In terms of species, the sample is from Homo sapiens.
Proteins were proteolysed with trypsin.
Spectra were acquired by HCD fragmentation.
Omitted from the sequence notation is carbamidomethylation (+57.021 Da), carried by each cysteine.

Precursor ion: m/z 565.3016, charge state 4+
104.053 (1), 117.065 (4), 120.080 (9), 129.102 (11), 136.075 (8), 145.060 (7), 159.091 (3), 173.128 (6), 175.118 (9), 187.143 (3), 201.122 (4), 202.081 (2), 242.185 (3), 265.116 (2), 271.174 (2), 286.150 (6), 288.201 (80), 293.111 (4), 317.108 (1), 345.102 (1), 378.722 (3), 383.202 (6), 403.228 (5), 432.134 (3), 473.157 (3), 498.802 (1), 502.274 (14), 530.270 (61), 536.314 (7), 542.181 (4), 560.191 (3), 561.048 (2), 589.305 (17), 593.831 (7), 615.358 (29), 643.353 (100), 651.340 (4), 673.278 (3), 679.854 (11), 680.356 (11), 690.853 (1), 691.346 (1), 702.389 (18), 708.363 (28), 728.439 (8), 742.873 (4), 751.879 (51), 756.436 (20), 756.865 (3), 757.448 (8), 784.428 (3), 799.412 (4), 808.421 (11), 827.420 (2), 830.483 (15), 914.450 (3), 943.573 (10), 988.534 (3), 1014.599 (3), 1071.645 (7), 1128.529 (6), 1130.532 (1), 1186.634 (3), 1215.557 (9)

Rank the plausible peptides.
REPFLLSGGDDGALKIWDLR
Estimated confidence: almost certain

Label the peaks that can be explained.
  117.065 int. SG-CO
  120.080 imm. F
  145.060 int. SG
  159.091 imm. W
  173.128 int. LS-CO
  175.118 y1
  201.122 int. LS
  202.081 int. SGG
  242.185 int. LK
  271.174 y2-NH3
  286.150 b2
  288.201 y2
  317.108 int. SGGD
  345.102 int. GGDD
  378.722 b6++
  383.202 b3
  403.228 y3
  498.802 y8-H2O++
  502.274 a4
  530.270 b4
  536.314 y9++
  561.048 prec-NH3++++
  589.305 y4
  593.831 y10++
  615.358 a5
  643.353 b5
  651.340 y11++
  679.854 y12++
  680.356 y12++ 13C
  702.389 y5
  708.363 y13++
  728.439 a6
  742.873 y14-H2O++
  751.879 y14++
  756.436 b6
  799.412 y15-H2O++
  808.421 y15++
  830.483 y6
  943.573 y7
  1014.599 y8